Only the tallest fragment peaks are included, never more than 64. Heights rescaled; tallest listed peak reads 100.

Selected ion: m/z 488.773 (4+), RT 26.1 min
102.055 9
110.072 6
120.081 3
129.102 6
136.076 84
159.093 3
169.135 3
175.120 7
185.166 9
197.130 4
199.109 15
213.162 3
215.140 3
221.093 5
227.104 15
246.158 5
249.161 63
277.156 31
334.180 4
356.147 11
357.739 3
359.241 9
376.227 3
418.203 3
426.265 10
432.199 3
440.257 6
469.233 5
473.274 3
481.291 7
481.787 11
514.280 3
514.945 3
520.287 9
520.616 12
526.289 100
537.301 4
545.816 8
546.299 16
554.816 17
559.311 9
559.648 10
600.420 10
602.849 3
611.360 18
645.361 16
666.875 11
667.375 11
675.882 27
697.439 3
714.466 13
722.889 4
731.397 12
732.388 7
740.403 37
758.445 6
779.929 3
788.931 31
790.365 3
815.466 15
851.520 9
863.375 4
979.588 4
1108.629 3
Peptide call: YIVPEELEQHNLKLAR (near certain)
Modifications: none | Chemical formula: C88H142N24O26 | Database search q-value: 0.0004 | Observed mass: 1951.063 Da | Termini: one end was not made by the enzyme
Annotation: 102.055 = immonium E, 110.072 = immonium H, 136.076 = immonium Y, 169.135 = internal VP-CO, 175.120 = y1, 185.166 = internal IV-CO, 197.130 = internal VP, 199.109 = internal PE-CO, 213.162 = internal IV, 227.104 = internal PE, 246.158 = y2, 249.161 = a2, 277.156 = b2, 356.147 = internal PEE, 357.739 = y6++, 359.241 = y3, 376.227 = b3, 426.265 = y7++, 469.233 = internal PEEL, 473.274 = b4, 481.787 = y8-NH3++, 526.289 = y13+++, 545.816 = y9-H2O++, 546.299 = y9-NH3++, 554.816 = y9++, 559.311 = y14+++, 559.648 = y14+++ 13C, 600.420 = y5, 602.849 = y10-NH3++, 611.360 = y10++, 666.875 = y11-H2O++, 667.375 = y11-NH3++, 675.882 = y11++, 697.439 = y6-NH3, 714.466 = y6, 731.397 = y12-H2O++, 740.403 = y12++, 779.929 = y13-H2O++, 788.931 = y13++, 851.520 = y7, 979.588 = y8, 1108.629 = y9

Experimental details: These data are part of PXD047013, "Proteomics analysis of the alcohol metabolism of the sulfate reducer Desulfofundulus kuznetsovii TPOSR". The sample was sourced from Desulfofundulus sp. TPOSR. Protein cleavage by trypsin. Acquired on Orbitrap Exploris 480 with HCD.